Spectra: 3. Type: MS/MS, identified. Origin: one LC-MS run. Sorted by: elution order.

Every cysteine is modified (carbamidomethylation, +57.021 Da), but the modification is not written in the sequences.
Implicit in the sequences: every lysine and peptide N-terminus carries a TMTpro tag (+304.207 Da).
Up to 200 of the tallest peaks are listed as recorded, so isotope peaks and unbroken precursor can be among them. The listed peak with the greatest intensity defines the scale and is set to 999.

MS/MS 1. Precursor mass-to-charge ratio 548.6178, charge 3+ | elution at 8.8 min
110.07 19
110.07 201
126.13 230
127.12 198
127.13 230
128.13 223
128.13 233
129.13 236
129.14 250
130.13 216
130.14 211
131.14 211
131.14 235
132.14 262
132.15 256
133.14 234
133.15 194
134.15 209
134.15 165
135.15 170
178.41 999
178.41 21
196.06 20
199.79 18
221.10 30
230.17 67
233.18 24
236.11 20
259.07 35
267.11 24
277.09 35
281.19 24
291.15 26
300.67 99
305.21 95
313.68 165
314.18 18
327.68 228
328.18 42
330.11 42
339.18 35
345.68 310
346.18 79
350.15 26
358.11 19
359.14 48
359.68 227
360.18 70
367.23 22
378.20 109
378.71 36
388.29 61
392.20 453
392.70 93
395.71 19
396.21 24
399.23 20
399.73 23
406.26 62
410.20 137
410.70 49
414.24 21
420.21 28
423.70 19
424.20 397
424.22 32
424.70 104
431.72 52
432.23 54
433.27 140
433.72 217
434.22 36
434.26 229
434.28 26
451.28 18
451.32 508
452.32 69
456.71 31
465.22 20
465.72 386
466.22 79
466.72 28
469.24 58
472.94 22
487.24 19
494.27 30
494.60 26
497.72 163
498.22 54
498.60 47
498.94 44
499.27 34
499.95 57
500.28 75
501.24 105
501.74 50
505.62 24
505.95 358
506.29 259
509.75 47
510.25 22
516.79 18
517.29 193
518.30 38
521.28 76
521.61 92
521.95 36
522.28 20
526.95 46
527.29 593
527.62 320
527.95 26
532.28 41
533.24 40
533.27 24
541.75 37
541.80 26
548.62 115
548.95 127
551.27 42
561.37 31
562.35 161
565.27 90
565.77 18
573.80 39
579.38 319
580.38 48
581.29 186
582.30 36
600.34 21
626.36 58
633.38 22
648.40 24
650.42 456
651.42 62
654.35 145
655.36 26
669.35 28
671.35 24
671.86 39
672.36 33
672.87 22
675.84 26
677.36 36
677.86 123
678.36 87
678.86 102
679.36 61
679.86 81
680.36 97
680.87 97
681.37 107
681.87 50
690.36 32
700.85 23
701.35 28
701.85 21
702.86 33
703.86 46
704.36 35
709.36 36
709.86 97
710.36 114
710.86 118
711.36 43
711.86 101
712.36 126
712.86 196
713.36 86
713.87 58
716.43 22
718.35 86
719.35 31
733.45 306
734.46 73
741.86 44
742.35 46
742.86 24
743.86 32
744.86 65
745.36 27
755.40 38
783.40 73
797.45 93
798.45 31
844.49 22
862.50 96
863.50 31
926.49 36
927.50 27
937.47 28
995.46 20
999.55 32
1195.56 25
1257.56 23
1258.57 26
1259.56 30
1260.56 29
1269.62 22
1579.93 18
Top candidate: EM[Oxidation]HEM[Oxidation]AQK (0.99)
Monoisotopic mass: 1642.8304 Da; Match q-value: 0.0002; Protein match: Centromere protein F (CENPF, P49454)
Fragment assignments: 110.07 (Imm-H); 126.13 (reporter ion); 127.12 (reporter ion); 127.13 (reporter ion); 128.13 (reporter ion); 128.13 (reporter ion); 129.13 (reporter ion); 129.14 (reporter ion); 130.13 (reporter ion); 130.14 (reporter ion); 131.14 (reporter ion); 131.14 (reporter ion); 132.14 (reporter ion); 132.15 (reporter ion); 133.14 (reporter ion); 133.15 (reporter ion); 134.15 (reporter ion); 134.15 (reporter ion); 135.15 (reporter ion); 305.21 (cleaved tag); 359.68 (b3(2+)); 360.18 (b3(2+) M+1); 367.23 (y4-CH4SO(2+)); 399.23 (y4(2+)); 406.26 (a1); 424.20 (b4(2+)); 424.70 (b4(2+) M+1); 434.26 (b1); 451.32 (y1); 452.32 (y1 M+1); 497.72 (b5(2+)); 498.22 (b5(2+) M+1); 500.28 (y6-CH4SO(2+)); 517.29 (b2-CH4SO); 518.30 (b2-CH4SO M+1); 527.29 (precursor-CH4SO(3+)); 527.62 (precursor-CH4SO(3+) M+1); 527.95 (precursor-CH4SO(3+) M+2); 532.28 (y6(2+)); 533.24 (b6(2+)); 548.62 (precursor(3+)); 548.95 (precursor(3+) M+1); 561.37 (y2-H2O); 562.35 (y2-NH3); 579.38 (y2); 580.38 (y2 M+1); 581.29 (b2); 582.30 (b2 M+1); 633.38 (y3-NH3); 650.42 (y3); 651.42 (y3 M+1); 654.35 (b3-CH4SO); 655.36 (b3-CH4SO M+1); 690.36 (a3); 718.35 (b3); 719.35 (b3 M+1); 733.45 (y4-CH4SO); 734.46 (y4-CH4SO M+1); 783.40 (b4-CH4SO); 797.45 (y4); 798.45 (y4 M+1); 862.50 (y5-CH4SO); 863.50 (y5-CH4SO M+1); 926.49 (y5); 927.50 (y5 M+1); 999.55 (y6-CH4SO)

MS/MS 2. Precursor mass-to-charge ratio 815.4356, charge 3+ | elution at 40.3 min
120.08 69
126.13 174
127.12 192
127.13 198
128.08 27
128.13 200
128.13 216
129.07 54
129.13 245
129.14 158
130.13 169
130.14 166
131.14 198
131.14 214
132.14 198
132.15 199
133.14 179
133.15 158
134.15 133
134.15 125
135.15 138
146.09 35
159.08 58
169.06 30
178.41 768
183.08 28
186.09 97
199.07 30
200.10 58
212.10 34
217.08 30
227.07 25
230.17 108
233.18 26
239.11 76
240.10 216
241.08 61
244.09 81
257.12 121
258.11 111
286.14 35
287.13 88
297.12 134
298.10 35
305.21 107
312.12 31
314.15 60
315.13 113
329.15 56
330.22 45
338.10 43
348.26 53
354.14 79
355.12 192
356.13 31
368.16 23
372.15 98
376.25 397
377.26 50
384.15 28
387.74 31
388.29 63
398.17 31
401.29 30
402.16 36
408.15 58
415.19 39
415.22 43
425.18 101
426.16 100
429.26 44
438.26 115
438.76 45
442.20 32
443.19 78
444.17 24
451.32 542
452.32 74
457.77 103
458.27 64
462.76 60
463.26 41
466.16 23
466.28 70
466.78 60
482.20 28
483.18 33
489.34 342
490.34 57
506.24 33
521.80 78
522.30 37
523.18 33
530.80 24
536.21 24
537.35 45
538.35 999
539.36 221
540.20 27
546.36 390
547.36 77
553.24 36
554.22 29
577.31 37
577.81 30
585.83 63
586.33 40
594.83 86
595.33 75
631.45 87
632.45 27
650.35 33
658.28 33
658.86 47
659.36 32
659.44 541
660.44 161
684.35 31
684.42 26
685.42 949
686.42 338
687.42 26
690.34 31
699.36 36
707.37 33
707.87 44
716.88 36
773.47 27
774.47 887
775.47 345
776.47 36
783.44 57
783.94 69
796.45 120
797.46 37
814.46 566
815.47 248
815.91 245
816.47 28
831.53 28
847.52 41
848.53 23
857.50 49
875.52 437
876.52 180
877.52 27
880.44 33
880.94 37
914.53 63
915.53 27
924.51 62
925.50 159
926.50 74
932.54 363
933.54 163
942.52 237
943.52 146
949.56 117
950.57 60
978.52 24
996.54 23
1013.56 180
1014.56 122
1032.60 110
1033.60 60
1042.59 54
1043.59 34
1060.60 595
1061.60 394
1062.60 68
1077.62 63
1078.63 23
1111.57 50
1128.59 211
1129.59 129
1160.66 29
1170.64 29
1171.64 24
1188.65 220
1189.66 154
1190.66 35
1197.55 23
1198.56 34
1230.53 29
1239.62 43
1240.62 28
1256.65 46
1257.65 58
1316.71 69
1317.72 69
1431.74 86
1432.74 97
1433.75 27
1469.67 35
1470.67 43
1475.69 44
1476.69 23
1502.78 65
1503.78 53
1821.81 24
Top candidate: ALGLDTGQQQDAQEFSK (0.99)
Monoisotopic mass: 2443.2840 Da; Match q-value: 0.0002; Protein match: Ubiquitin carboxyl-terminal hydrolase 48 (USP48, Q86UV5)
Fragment assignments: 120.08 (Imm-F); 126.13 (reporter ion); 127.12 (reporter ion); 127.13 (reporter ion); 128.13 (reporter ion); 128.13 (reporter ion); 129.13 (reporter ion); 129.14 (reporter ion); 130.13 (reporter ion); 130.14 (reporter ion); 131.14 (reporter ion); 131.14 (reporter ion); 132.14 (reporter ion); 132.15 (reporter ion); 133.14 (reporter ion); 133.15 (reporter ion); 134.15 (reporter ion); 134.15 (reporter ion); 135.15 (reporter ion); 159.08 (internal TG); 186.09 (internal GQ); 199.07 (internal DT-H2O); 200.10 (internal AQ); 217.08 (internal DT); 240.10 (internal QE-H2O); 244.09 (internal QD); 257.12 (internal QQ); 258.11 (internal QE); 286.14 (internal GLD); 287.13 (internal TGQ); 305.21 (cleaved tag); 314.15 (internal GQQ); 315.13 (internal QDA); 329.15 (internal AQE); 348.26 (a1); 372.15 (internal QQD); 376.25 (b1); 377.26 (b1 M+1); 402.16 (internal DTGQ); 415.19 (internal TGQQ); 442.20 (internal GQQQ); 443.19 (internal QQDA); 444.17 (internal DAQE); 451.32 (y1); 452.32 (y1 M+1); 462.76 (y5-H2O(2+)); 463.26 (y5-H2O(2+) M+1); 489.34 (b2); 490.34 (b2 M+1); 538.35 (y2); 539.36 (y2 M+1); 546.36 (b3); 547.36 (b3 M+1); 631.45 (a4); 632.45 (a4 M+1); 659.44 (b4); 660.44 (b4 M+1); 685.42 (y3); 686.42 (y3 M+1); 687.42 (y3 M+2); 774.47 (b5); 775.47 (b5 M+1); 776.47 (b5 M+2); 796.45 (y4-H2O); 797.46 (y4-H2O M+1); 847.52 (a6); 848.53 (a6 M+1); 857.50 (b6-H2O); 875.52 (b6); 876.52 (b6 M+1); 877.52 (b6 M+2); 914.53 (b7-H2O); 915.53 (b7-H2O M+1); 924.51 (y5-H2O); 925.50 (y5-NH3); 926.50 (y5-NH3 M+1); 932.54 (b7); 933.54 (b7 M+1); 942.52 (y5); 943.52 (y5 M+1); 996.54 (y6-NH3); 1013.56 (y6); 1014.56 (y6 M+1); 1032.60 (a8); 1033.60 (a8 M+1); 1042.59 (b8-H2O); 1043.59 (b8-H2O M+1); 1060.60 (b8); 1061.60 (b8 M+1); 1062.60 (b8 M+2); 1111.57 (y7-NH3); 1128.59 (y7); 1129.59 (y7 M+1); 1160.66 (a9); 1170.64 (b9-H2O); 1171.64 (b9-H2O M+1); 1188.65 (b9); 1189.66 (b9 M+1); 1190.66 (b9 M+2); 1239.62 (y8-NH3); 1240.62 (y8-NH3 M+1); 1256.65 (y8); 1257.65 (y8 M+1); 1316.71 (b10); 1317.72 (b10 M+1); 1431.74 (b11); 1432.74 (b11 M+1); 1433.75 (b11 M+2); 1502.78 (b12); 1503.78 (b12 M+1)

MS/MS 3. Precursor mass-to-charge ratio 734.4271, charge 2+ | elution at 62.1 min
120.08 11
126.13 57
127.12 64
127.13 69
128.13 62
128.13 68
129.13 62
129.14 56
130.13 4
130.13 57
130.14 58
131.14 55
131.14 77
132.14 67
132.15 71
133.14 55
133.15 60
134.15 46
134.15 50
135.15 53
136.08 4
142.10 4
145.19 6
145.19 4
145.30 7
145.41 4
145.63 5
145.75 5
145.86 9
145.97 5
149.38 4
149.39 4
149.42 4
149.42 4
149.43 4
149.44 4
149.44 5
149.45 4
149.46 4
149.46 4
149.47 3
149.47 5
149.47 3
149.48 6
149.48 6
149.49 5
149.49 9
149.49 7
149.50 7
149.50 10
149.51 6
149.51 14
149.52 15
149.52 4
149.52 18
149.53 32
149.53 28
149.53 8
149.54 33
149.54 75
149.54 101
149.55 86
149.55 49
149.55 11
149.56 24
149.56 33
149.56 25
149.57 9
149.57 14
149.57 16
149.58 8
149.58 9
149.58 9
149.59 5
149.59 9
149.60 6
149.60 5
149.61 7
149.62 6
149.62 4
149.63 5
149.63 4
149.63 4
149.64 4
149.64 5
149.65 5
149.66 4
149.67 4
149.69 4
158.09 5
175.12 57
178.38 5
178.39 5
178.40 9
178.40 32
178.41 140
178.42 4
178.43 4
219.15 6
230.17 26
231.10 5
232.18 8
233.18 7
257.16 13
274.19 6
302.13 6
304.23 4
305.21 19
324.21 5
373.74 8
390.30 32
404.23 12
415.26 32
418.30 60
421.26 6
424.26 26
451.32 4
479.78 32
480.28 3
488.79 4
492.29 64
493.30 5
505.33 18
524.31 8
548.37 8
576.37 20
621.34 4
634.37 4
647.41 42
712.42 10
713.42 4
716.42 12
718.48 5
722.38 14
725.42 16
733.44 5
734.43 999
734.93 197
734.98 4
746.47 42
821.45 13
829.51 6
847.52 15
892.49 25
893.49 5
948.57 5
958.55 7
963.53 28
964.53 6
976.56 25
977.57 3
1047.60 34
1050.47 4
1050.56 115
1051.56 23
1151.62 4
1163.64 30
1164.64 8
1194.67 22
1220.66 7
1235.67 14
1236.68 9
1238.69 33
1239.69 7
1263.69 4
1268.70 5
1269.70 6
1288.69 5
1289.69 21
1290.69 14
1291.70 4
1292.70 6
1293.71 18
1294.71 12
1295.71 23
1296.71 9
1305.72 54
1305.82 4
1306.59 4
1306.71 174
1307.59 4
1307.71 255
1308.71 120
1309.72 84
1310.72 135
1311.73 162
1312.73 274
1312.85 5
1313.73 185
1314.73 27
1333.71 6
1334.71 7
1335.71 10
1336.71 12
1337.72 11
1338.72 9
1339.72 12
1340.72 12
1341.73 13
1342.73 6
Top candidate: LSAAVTEAFVR (0.99)
Monoisotopic mass: 1466.8418 Da; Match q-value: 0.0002; Protein match: Valine--tRNA ligase (VARS1, P26640)
Fragment assignments: 120.08 (Imm-F); 126.13 (reporter ion); 127.12 (reporter ion); 127.13 (reporter ion); 128.13 (reporter ion); 128.13 (reporter ion); 129.13 (reporter ion); 129.14 (reporter ion); 130.13 (reporter ion); 130.13 (reporter ion); 130.14 (reporter ion); 131.14 (reporter ion); 131.14 (reporter ion); 132.14 (reporter ion); 132.15 (reporter ion); 133.14 (reporter ion); 133.15 (reporter ion); 134.15 (reporter ion); 134.15 (reporter ion); 135.15 (reporter ion); 158.09 (y1-NH3); 175.12 (y1); 257.16 (y2-NH3); 274.19 (y2); 302.13 (internal TEA); 305.21 (cleaved tag); 390.30 (a1); 404.23 (y3-NH3); 418.30 (b1); 421.26 (y3); 492.29 (y4); 493.30 (y4 M+1); 505.33 (b2); 548.37 (a3); 576.37 (b3); 621.34 (y5); 647.41 (b4); 718.48 (a5); 722.38 (y6); 725.42 (precursor-H2O(2+)); 734.43 (precursor(2+)); 734.93 (precursor(2+) M+1); 746.47 (b5); 821.45 (y7); 829.51 (b6-H2O); 847.52 (b6); 892.49 (y8); 893.49 (y8 M+1); 948.57 (a7); 958.55 (b7-H2O); 963.53 (y9); 964.53 (y9 M+1); 976.56 (b7); 977.57 (b7 M+1); 1047.60 (b8); 1050.56 (y10); 1051.56 (y10 M+1); 1194.67 (b9)

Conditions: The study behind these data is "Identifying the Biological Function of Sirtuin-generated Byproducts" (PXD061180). Species: Homo sapiens. Conditions of this sample: strain: HCT116; material: cell lysate; extract: soluble fraction after 48-58 °C heat gradient; multiplexed treatments: water control, O-acetyl-ADP-ribose, ADP-ribose, nicotinamide, NAD, AMP (1 mM each). The protein sample was treated with trypsin for digestion. Which instrument and fragmentation? Orbitrap Fusion Lumos and HCD.